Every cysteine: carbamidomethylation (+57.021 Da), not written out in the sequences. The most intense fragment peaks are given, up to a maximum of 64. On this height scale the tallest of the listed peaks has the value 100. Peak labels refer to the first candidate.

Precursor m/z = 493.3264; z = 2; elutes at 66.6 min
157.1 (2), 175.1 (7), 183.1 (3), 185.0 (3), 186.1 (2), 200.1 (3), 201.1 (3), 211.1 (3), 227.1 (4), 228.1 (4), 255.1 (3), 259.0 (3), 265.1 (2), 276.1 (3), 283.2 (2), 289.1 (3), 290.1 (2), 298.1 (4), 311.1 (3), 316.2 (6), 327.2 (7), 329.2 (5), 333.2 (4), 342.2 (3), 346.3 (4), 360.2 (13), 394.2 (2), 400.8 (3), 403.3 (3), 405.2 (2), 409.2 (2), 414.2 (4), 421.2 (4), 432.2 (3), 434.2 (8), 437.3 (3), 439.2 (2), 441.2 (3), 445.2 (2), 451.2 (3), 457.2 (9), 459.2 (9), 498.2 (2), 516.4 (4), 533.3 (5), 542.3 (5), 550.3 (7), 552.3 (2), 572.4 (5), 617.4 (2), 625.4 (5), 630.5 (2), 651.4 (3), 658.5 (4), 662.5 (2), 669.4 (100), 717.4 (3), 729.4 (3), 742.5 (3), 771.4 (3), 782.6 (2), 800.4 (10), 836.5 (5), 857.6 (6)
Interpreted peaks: y4 (432.2), y6 +IL (658.5), y8 +AA (800.4), y9 +G (857.6), b5 (441.2), b7 +LA (625.4), y8-H2O (782.6)
Peptide matches:
- KGAAILALTK | 90%
Cleavages seen: 6 of 9; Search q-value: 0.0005; Precursor neutral mass: 984.638 Da; Order taken from the database: L8-K10

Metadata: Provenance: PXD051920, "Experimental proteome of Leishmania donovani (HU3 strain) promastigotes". This one is from Leishmania donovani. Sample conditions: strain: HU3; material: promastigote cells; time: mid-logarithmic growth phase; medium: RPMI with 10% fetal bovine serum and hemin. Digestion of the proteins employed trypsin. Source instrument: LTQ Orbitrap Velos. Fragments were measured at unit resolution, so match them within 0.5 m/z.